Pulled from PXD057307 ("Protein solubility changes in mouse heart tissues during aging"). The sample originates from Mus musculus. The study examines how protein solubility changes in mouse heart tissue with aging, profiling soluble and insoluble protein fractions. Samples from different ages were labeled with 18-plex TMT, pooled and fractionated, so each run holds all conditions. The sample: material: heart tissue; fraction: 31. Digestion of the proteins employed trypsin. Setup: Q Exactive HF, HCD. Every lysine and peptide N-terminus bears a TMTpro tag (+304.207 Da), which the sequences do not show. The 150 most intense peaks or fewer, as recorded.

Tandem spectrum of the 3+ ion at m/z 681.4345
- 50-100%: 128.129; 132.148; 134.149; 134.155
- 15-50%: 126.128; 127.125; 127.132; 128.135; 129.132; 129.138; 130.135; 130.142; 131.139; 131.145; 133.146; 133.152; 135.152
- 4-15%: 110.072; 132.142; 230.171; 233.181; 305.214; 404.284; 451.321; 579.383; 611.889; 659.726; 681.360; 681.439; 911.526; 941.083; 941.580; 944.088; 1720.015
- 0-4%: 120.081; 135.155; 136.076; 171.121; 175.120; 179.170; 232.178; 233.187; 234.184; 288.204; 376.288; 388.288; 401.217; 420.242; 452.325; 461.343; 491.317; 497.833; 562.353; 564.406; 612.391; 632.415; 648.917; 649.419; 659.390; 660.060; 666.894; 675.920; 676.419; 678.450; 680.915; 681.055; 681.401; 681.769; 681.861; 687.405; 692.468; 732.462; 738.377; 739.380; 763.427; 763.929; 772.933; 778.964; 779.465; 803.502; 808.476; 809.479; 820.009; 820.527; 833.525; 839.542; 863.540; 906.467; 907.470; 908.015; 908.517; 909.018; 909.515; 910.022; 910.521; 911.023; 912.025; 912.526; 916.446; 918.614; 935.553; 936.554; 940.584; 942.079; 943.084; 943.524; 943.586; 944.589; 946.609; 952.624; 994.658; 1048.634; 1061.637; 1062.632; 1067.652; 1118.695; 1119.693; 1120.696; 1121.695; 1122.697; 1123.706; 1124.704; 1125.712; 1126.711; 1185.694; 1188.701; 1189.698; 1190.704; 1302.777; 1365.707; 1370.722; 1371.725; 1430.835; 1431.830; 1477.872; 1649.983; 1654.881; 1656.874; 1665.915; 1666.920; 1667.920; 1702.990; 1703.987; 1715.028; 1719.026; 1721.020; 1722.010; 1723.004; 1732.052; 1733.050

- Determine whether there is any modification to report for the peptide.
  No reportable modification.

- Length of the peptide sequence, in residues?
  Length: 10 residues.

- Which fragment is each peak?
  reporter = 126.128 | reporter = 127.125 | reporter = 127.132 | reporter = 128.129 | reporter = 128.135 | reporter = 129.132 | reporter = 129.138 | reporter = 130.135 | reporter = 130.142 | reporter = 131.139 | reporter = 131.145 | reporter = 132.142 | reporter = 132.148 | reporter = 133.146 | reporter = 133.152 | reporter = 134.149 | reporter = 134.155 | reporter = 135.152 | reporter = 135.155 | tag ion = 305.214 | a1 = 376.288 | b1 = 404.284 | y1 = 451.321 | y1 isotope = 452.325 | b2 = 491.317 | b4^2+ = 497.833 | b3 = 562.353 | y2 = 579.383 | b6^2+ = 611.889 | b6^2+ isotope = 612.391 | b7^2+ = 675.920 | b7^2+ isotope = 676.419 | precursor^3+ = 681.439 | precursor^3+ isotope = 681.769 | y3 = 692.468 | b8^2+ = 732.462 | y4-NH3 = 803.502 | y9^2+ = 820.009 | y4 = 820.527 | y5 = 935.553 | y5 isotope = 936.554 | b4 = 994.658 | y6 = 1048.634

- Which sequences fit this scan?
  VSAKIDQLQK
Assignment confidence: 0.99

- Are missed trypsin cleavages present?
  1, on the C-terminal side of K4.